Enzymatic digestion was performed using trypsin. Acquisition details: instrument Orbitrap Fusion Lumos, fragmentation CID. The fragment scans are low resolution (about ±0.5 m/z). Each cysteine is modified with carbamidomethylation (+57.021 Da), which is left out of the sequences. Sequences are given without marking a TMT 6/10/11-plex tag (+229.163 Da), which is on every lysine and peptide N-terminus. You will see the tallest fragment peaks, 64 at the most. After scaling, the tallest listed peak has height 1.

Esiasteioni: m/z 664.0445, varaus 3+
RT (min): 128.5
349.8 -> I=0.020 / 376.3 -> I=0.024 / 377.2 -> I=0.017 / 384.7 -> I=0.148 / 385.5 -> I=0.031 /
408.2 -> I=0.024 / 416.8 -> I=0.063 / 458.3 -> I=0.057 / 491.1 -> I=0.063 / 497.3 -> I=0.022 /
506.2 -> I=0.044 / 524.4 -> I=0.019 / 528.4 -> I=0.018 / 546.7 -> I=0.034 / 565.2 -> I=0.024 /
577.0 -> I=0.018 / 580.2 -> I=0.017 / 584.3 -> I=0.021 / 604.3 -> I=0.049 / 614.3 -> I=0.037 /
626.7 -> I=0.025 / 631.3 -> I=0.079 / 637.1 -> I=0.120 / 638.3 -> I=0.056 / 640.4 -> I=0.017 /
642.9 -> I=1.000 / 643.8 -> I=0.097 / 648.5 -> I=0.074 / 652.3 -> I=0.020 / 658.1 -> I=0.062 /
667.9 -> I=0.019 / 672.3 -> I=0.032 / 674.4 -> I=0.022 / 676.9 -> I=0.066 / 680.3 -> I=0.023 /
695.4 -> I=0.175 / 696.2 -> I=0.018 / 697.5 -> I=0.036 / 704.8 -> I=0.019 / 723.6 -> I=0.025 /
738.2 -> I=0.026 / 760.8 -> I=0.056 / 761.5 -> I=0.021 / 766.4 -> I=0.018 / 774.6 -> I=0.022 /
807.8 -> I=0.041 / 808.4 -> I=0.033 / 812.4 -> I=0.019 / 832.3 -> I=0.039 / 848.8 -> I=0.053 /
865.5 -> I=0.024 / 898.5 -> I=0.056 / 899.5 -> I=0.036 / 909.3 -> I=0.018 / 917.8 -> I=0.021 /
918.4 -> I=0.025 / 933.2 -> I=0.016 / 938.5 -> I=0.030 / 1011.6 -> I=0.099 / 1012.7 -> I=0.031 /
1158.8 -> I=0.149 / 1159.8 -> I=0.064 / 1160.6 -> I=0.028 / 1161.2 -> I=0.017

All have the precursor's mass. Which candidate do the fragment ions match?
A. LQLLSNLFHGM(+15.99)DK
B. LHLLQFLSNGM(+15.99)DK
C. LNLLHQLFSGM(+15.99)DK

A (LQLLSNLFHGM(+15.99)DK). Ion types: b and y; matched: 16 for A, 8 for B and 7 for C.

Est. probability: 99%
Peaks accounted for:
376.3: y1
584.3: b3
648.5: b9^2
676.9: b10^2
695.4: y4
696.2: y4 13C
697.5: b4
832.3: y5
898.5: b6
899.5: b6 13C
1011.6: b7
1012.7: b7 13C
1158.8: b8
1159.8: b8 13C